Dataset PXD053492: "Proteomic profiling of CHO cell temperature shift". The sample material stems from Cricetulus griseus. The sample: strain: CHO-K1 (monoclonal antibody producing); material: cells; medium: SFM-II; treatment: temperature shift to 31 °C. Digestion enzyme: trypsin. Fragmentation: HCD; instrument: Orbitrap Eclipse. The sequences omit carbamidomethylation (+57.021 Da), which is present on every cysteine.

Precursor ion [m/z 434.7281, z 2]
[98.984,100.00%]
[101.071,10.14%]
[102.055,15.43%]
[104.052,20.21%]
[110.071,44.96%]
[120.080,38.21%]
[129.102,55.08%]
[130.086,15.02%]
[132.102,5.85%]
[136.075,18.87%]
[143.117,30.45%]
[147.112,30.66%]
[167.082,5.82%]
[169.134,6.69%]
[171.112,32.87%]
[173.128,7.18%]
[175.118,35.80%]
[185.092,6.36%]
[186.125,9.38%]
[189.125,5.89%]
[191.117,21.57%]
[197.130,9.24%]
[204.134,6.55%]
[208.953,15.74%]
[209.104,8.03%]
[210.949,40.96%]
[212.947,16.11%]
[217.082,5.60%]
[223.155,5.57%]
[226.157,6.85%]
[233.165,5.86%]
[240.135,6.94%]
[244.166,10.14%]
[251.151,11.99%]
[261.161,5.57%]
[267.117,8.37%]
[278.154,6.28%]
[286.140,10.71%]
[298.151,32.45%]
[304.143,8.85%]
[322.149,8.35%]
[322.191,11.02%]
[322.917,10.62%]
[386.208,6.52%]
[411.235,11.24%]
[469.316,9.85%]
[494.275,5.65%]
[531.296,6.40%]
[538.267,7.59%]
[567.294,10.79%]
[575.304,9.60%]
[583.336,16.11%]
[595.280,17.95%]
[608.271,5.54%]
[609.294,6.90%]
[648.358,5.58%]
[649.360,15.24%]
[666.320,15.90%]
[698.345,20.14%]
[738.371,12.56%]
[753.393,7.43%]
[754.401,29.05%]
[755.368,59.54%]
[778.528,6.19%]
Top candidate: LGDTALHAA
Match confidence: 0.98
Matched intensity: 23%
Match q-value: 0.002
Source protein: Osteoclast-stimulating factor 1 (Ostf1, G3ICW1)
Organism: Cricetulus griseus
Cleavage: one end was not made by the enzyme
Explained peaks: y8 (755.368), imm(H) (110.071), b2 (171.112), y3 (298.151), a2 (143.117), y7 (698.345), y4 (411.235), b3 (286.140)